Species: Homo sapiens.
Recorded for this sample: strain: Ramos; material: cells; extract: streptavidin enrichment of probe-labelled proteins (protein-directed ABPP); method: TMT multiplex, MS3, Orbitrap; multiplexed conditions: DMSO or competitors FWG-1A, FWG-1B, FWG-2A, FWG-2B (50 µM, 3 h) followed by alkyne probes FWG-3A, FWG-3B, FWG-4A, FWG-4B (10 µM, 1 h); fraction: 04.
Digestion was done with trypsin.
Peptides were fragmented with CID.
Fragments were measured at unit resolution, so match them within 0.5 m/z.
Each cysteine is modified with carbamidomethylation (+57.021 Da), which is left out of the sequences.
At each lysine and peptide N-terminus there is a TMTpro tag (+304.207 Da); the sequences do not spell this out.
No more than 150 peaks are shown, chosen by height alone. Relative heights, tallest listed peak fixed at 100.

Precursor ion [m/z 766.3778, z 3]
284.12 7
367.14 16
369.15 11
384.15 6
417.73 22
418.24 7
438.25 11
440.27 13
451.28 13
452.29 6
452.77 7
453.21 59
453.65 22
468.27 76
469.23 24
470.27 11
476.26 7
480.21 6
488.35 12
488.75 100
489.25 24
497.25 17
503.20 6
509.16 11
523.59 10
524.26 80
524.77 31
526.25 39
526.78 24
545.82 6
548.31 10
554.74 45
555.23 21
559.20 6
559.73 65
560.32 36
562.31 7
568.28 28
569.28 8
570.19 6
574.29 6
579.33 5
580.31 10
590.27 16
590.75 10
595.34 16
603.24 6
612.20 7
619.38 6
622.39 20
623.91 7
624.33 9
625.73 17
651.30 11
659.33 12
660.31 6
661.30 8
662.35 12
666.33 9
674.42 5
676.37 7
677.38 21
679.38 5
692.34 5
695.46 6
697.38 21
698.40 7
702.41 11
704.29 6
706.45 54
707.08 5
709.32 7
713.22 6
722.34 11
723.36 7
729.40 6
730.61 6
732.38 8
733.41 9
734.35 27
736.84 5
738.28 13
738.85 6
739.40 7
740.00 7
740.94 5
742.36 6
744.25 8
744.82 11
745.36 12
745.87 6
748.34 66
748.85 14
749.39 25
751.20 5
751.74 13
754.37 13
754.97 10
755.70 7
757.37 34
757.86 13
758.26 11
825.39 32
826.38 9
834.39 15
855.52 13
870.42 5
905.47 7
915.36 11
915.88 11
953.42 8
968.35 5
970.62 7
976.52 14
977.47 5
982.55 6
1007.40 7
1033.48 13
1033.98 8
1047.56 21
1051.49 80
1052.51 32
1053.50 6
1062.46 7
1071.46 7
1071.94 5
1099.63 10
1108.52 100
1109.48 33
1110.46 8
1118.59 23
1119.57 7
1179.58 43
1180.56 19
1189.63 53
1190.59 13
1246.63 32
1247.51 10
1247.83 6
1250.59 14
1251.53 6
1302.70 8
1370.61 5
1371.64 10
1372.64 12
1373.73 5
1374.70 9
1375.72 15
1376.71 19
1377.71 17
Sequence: YPGPDAAAAAGPEGAEAGAHGR
Match confidence: 99%
Lower-ranked matches: nothing close
PTMs: only the fixed ones | Elemental formula: C92[13C]7H150N28[15N]2O33 | Precursor mass error: -1.8 ppm | Matched intensity: 44% | Cleavages seen: 16 of 21 | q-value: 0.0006 | Protein: ATP-dependent RNA helicase DDX51 (DDX51, Q8N8A6) | Protein positions: 9-30 | Order taken from the database: P2-G3, P4-D5, P12-E13, G14-A15, G21-R22
Assigned peaks: y17³⁺ or b7²⁺ = 488.75, y12 = 1108.52, y11 = 1051.49, b1 = 468.27, b10 = 1189.63, y12²⁺ = 554.74, y13 = 1179.58, y11²⁺ = 526.25, y12 isotope = 1109.48, y9 = 825.39, y11 isotope = 1052.51, b11 = 1246.63, y6 = 568.28, b1 isotope = 469.23, b9 = 1118.59, y7 = 697.38, b8 = 1047.56, b3 = 622.39, y13 isotope = 1180.56, y14²⁺ = 625.73, y5 = 497.25, y13²⁺ = 590.27, b5 = 834.39, b7 = 976.52, y14 = 1250.59, b10 isotope = 1190.59, y4 = 440.27, y3 = 369.15, y21²⁺ = 915.88, b11 isotope = 1247.51, y9 isotope = 826.38, y15²⁺ = 661.30, b20²⁺ = 1033.98, y17²⁺ = 732.38, y6 isotope = 569.28, y7 isotope = 698.40, b9 isotope = 1119.57, b11²⁺ = 623.91, b6 = 905.47, y5-NH3 = 480.21, y14 isotope = 1251.53, b13²⁺ = 736.84, b7 isotope = 977.47, y7-H2O = 679.38